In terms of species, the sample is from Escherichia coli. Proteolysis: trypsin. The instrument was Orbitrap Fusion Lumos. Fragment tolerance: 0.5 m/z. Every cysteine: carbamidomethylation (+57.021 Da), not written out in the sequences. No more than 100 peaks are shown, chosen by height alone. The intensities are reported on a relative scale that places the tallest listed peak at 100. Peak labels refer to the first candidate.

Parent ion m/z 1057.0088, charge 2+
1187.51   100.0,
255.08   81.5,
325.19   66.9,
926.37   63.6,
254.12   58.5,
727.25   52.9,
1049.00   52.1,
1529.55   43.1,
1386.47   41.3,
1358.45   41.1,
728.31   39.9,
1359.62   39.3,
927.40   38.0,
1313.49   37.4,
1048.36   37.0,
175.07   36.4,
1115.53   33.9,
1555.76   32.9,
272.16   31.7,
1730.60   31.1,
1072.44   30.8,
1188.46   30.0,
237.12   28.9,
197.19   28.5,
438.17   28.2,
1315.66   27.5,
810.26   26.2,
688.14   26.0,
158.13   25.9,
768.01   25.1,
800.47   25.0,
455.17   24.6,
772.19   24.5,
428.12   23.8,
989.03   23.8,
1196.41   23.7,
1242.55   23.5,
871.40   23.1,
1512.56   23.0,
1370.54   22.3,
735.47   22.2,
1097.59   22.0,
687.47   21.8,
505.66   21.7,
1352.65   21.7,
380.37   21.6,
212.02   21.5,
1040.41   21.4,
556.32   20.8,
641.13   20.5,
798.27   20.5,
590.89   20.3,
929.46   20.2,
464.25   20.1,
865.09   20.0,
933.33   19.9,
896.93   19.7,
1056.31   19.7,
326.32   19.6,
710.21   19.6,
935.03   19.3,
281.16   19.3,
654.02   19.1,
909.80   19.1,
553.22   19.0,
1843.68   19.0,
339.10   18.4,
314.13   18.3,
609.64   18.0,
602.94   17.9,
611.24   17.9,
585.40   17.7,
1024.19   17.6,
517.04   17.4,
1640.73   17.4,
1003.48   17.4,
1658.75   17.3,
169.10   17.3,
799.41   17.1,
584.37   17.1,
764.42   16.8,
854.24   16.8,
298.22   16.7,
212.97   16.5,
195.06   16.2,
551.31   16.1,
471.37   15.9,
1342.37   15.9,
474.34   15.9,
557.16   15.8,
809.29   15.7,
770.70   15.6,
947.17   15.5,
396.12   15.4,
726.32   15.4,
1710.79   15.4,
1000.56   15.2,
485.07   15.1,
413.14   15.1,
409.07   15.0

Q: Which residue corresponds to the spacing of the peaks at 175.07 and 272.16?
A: The difference is 97.09, which corresponds to proline (P), residue mass 97.05.

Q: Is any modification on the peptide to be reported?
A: No, none.

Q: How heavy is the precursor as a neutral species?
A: First m/z − 1.00728, then × 2: 2112.003 Da.

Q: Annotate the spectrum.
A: 175.07: y1; 254.12: y2-H2O or b2-NH3; 255.08: y2-NH3; 272.16: y2; 438.17: b4-NH3; 455.17: b4; 710.21: y6-NH3; 727.25: y6; 772.19: a7; 798.27: y7; 854.24: b8-NH3; 871.40: b8; 926.37: y8; 927.40: y8 M+1; 1048.36: precursor-H2O^2; 1072.44: b10; 1187.51: b11; 1188.46: b11 M+1; 1242.55: y11; 1313.49: y12; 1386.47: b13; 1512.56: y14-NH3; 1529.55: y14; 1658.75: y15; 1710.79: b16

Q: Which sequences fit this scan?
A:
1) NRLAESEASNDQAPVQMPR - 0.99